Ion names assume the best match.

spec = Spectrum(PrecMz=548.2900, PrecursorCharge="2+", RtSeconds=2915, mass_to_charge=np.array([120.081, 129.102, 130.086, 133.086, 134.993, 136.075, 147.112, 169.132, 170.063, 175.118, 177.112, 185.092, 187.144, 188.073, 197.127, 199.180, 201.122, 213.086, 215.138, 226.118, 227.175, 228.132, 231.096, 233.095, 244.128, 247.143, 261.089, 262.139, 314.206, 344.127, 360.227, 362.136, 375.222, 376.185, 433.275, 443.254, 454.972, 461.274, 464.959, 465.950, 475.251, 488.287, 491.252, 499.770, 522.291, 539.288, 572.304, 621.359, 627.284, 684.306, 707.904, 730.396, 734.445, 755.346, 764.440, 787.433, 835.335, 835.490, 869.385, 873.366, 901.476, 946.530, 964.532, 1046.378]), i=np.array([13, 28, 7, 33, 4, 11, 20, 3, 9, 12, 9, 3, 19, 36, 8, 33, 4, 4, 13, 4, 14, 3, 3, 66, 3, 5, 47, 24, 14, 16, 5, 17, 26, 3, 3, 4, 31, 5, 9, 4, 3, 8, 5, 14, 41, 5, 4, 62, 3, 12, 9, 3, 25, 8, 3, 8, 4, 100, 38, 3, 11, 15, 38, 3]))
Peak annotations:
147.112	y1
262.139	y2
375.222	y3
522.291	y4
621.359	y5
734.445	y6
835.490	y7
964.532	y8
261.089	b2
362.136	b3
129.102	y1-H2O
130.086	y1-NH3
244.128	y2-H2O
946.530	y8-H2O
344.127	b3-H2O
233.095	a2
539.288	prec-H2O^2
187.144	TI-CO internal
197.127	TI-H2O internal
213.086	ET-H2O internal
215.138	TI internal
231.096	ET internal
247.143	VF internal
314.206	TIV internal
360.227	IVF internal
376.185	FLD internal
461.274	TIVF internal
475.251	VFLD internal
120.081	imm(F)
Peptide: METIVFLDK - 99%
PTMs: none; Calculated mass: 1094.5682 Da; Precursor error: -2.5 ppm; Explained intensity: 64%; Source protein: Protein-L-isoaspartate O-methyltransferase domain-containing protein 2 (PCMTD2, Q9NV79); Protein positions: 287-295; Organism: Homo sapiens; Measured neutral mass: 1094.565 Da; Order not fixed by the main ion series: none

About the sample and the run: The origin of the sample is Homo sapiens. Proteins were cut into peptides with trypsin. The experiment used HCD for fragmentation.